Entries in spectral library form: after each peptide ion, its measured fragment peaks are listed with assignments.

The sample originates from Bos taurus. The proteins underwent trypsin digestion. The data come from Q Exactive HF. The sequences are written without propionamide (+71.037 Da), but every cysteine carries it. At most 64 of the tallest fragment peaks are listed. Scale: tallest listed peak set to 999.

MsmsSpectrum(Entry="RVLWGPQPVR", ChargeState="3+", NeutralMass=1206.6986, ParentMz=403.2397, peaks=[(84.045, 136, "imm. Q-NH3"), (84.081, 205), (86.097, 999, "imm. L/I"), (101.071, 67, "imm. Q"), (102.055, 84), (110.071, 132), (115.086, 146), (120.081, 338, "b2-NH3^2"), (128.378, 39), (129.102, 213), (130.065, 101), (130.086, 89), (133.085, 95), (135.382, 42), (136.076, 108), (143.117, 92), (147.112, 173), (159.091, 89, "imm. W"), (161.205, 40), (169.097, 72), (172.108, 54), (173.128, 64), (175.119, 383, "y1"), (185.165, 61), (186.124, 49, "y3^2"), (193.097, 92), (196.144, 59), (197.128, 60, "PV internal"), (199.180, 46), (201.123, 92), (212.953, 60), (212.975, 129), (215.138, 96), (221.093, 64), (226.118, 142, "PQ internal"), (235.119, 67), (288.202, 169), (290.165, 55, "y5-NH3^2"), (298.678, 74, "y5^2"), (321.134, 52), (341.264, 45, "a3"), (360.958, 47), (369.260, 105, "b3"), (371.239, 537, "y3"), (375.249, 100), (376.723, 171), (386.247, 78), (393.733, 51), (419.235, 45, "b7^2"), (425.251, 133), (482.270, 63, "y4-NH3"), (499.297, 73, "y4"), (506.278, 54), (513.441, 47), (516.964, 46), (527.352, 58), (555.337, 92, "b4"), (584.366, 114, "a5"), (585.400, 70), (596.346, 73, "y5"), (612.360, 440, "b5"), (615.377, 112), (659.350, 58), (938.550, 55)])
Assignment confidence: 0.99

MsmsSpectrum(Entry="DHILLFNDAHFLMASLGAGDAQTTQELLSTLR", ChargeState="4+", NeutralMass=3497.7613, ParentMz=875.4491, peaks=[(244.166, 314), (253.093, 737, "b2"), (254.150, 291), (294.181, 609), (298.139, 290), (324.228, 596), (366.176, 573, "b3"), (453.217, 408), (467.215, 477), (476.283, 999, "y4"), (479.261, 307, "b4"), (589.369, 422, "y5"), (632.652, 287, "b17^3"), (639.352, 324), (662.329, 358, "b11^2"), (702.449, 304, "y6"), (718.870, 438, "b12^2"), (743.343, 313), (769.074, 600), (770.379, 329), (784.403, 324, "b13^2"), (784.890, 294), (819.906, 349, "b14^2"), (820.409, 417, "b14^2 isotope"), (831.488, 600, "y7"), (854.416, 574, "b15-H2O^2"), (866.437, 369), (899.477, 529), (900.493, 343), (933.422, 548), (935.454, 322), (948.470, 426, "b17^2"), (948.976, 544, "b17^2 isotope"), (949.458, 340), (959.543, 501, "y8"), (963.502, 347), (967.487, 314), (984.507, 291), (992.517, 798), (995.860, 308), (1005.506, 487), (1030.506, 301), (1031.537, 457), (1032.520, 562), (1038.540, 389), (1039.537, 625, "b9"), (1049.046, 333), (1060.587, 576, "y9"), (1093.100, 474), (1093.588, 521), (1095.559, 555), (1096.559, 634), (1104.586, 317), (1134.547, 405), (1143.566, 360), (1149.106, 357), (1153.115, 470, "y22-H2O^2"), (1161.656, 720, "y10"), (1162.584, 472), (1166.594, 560), (1167.596, 612), (1168.584, 307), (1247.629, 343), (1278.652, 334)])
Assignment confidence: 0.99

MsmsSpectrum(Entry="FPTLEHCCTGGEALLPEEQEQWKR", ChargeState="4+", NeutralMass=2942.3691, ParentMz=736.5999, peaks=[(211.144, 309, "LP internal"), (217.134, 125, "a2"), (227.103, 91, "PE internal"), (245.129, 80, "b2"), (258.108, 53, "EQ internal"), (268.166, 49), (315.130, 49, "GGEA internal"), (318.182, 62, "a3"), (356.145, 65, "PEE internal"), (358.213, 95), (415.234, 172), (428.214, 47), (449.699, 41), (450.209, 49, "b7^2"), (489.294, 68, "y3"), (500.323, 123), (502.251, 40, "y7^2"), (528.318, 219), (599.394, 63), (606.790, 58, "y9-NH3^2"), (615.299, 871, "y9^2"), (617.355, 83, "y4"), (622.757, 64), (627.386, 167), (635.764, 133, "b11-H2O^2"), (662.274, 50), (671.281, 279), (671.793, 133), (672.333, 99), (699.837, 59, "y23^4"), (700.086, 80, "y23^4 isotope"), (700.328, 90), (709.296, 184, "b12^2"), (710.286, 49), (725.364, 41, "b6"), (727.821, 58), (728.390, 75, "y11^2"), (730.814, 42), (744.817, 252, "b13^2"), (746.407, 72), (763.901, 55, "y12^2"), (783.426, 154), (847.422, 667), (857.414, 57), (874.455, 111, "y6"), (882.496, 96), (885.451, 59, "y15^2"), (885.946, 78, "y15^2 isotope"), (900.417, 58, "y22^3"), (922.477, 55), (946.490, 329), (1003.496, 167, "y7"), (1052.614, 64), (1059.576, 73), (1116.599, 222), (1132.536, 95, "y8"), (1199.666, 117), (1212.570, 54, "y9-NH3"), (1229.591, 999, "y9"), (1244.508, 50), (1263.666, 429), (1342.677, 108, "y10"), (1357.589, 48), (1376.750, 44)])
Assignment confidence: 0.99

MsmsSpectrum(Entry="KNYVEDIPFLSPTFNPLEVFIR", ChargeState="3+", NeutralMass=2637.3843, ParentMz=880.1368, peaks=[(181.096, 96, "PT-H2O internal"), (199.107, 145, "PT internal"), (201.123, 102, "LS internal"), (211.143, 106, "IP internal"), (213.624, 74), (217.134, 155, "PF-CO internal"), (229.118, 103, "VE internal"), (230.076, 96), (245.127, 204, "PF internal"), (268.129, 115), (288.203, 84, "y2"), (294.146, 90), (303.558, 172), (328.163, 125), (358.213, 120, "IPF internal"), (435.270, 125, "y3"), (437.264, 163, "y7^2"), (445.172, 72), (445.243, 190, "PFLS internal"), (460.216, 126, "PTFN internal"), (505.272, 98, "b4"), (534.339, 225, "y4"), (535.351, 76), (634.323, 76, "b5"), (663.380, 107, "y5"), (666.866, 333, "y11^2"), (701.083, 86), (710.376, 100, "y12^2"), (749.349, 146, "b6"), (758.641, 87), (776.467, 143, "y6"), (845.409, 102, "b7-NH3"), (862.427, 735, "b7"), (873.517, 999, "y7"), (938.454, 97), (987.563, 493, "y8"), (988.553, 272), (1044.502, 111, "b18-NH3^2"), (1106.546, 408, "b9"), (1134.625, 256, "y9"), (1219.639, 186, "b10"), (1220.626, 151), (1234.529, 91), (1235.689, 186, "y10"), (1236.670, 102), (1306.658, 225, "b11"), (1307.678, 134), (1315.714, 151, "y11-NH3"), (1332.724, 926, "y11"), (1334.701, 103), (1419.742, 310, "y12"), (1533.838, 85), (2222.965, 103)])
Assignment confidence: 0.99

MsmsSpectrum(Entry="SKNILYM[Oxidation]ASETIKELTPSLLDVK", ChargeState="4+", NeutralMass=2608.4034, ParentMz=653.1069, peaks=[(185.092, 185), (185.164, 117), (197.128, 120), (199.180, 208), (200.140, 268), (201.122, 183), (213.087, 121), (213.160, 122), (215.139, 216), (216.134, 235, "b2"), (226.118, 205), (227.175, 142), (228.134, 293), (229.118, 197), (230.078, 180), (244.164, 136), (246.181, 863, "y2"), (260.196, 201), (261.158, 130), (297.117, 207), (303.565, 196), (325.187, 246), (341.217, 230, "NIL internal"), (342.127, 131), (373.285, 125), (386.233, 490, "y7^2"), (429.161, 275), (443.258, 263, "b4"), (472.272, 182, "ETIK internal"), (474.289, 149, "y4"), (508.284, 177), (522.790, 134), (526.285, 362, "PSLLD internal"), (527.298, 120), (556.341, 237, "b5"), (600.402, 274), (645.335, 120), (655.273, 278), (674.405, 307, "y6"), (713.491, 338), (719.402, 251, "b6"), (722.399, 121), (736.325, 186), (753.334, 559), (771.458, 999, "y7"), (789.413, 142), (795.439, 150), (812.906, 167, "b14^2"), (813.415, 232, "b14^2 isotope"), (837.466, 198), (866.435, 174, "b7"), (869.960, 130), (872.492, 358, "y8"), (893.476, 171), (902.495, 199), (975.580, 185), (980.498, 116), (1044.571, 415), (1073.594, 133), (1089.619, 153), (1090.623, 275), (1096.493, 152), (1114.632, 165, "y10"), (1172.552, 124)])
Assignment confidence: 0.99